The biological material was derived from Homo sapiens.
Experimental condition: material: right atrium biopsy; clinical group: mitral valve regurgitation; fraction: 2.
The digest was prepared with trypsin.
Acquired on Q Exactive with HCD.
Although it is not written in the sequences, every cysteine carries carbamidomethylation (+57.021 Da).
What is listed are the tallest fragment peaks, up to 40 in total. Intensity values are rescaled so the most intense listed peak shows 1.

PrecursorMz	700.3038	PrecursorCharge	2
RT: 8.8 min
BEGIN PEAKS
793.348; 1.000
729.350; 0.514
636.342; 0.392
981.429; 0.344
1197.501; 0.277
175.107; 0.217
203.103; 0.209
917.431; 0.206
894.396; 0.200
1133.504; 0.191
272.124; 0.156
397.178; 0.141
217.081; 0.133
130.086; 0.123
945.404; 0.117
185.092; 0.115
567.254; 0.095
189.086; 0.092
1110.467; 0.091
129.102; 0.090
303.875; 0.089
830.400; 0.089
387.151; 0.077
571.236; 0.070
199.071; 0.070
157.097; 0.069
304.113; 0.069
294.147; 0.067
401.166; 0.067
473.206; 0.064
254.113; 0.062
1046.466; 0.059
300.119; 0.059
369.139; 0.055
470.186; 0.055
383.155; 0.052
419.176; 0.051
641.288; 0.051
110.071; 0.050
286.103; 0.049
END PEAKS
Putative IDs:
1. TTSESTPESM(+15.99)SAR | 0.99
Mods: oxidation on M10
Molecular formula: C53H90N16O26S
Precursor mass error: -0.2 ppm
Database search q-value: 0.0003
From protein: Protein phosphatase 1 regulatory subunit 3A (PPP1R3A, Q16821)
Protein positions: 735-747
Protein's organism: Homo sapiens
Precursor neutral mass: 1398.593 Da
Labelled peaks:
793.35,y(7)
729.35,y(7)-CH4SO
981.43,y(9)
1197.50,y(11)
175.11,a(2)
203.10,b(2)
917.43,y(9)-CH4SO
894.40,y(8)
1133.50,y(11)-CH4SO
272.12,b(3)-H2O
397.18,y(7)(2+)
217.08,SE internal
185.09,b(2)-H2O
567.25,y(5)
189.09,TS internal
1110.47,y(10)
830.40,y(8)-CH4SO
199.07,SE-H2O internal
304.11,SES internal
401.17,b(4)-H2O
1046.47,y(10)-CH4SO
419.18,b(4)
286.10,SES-H2O internal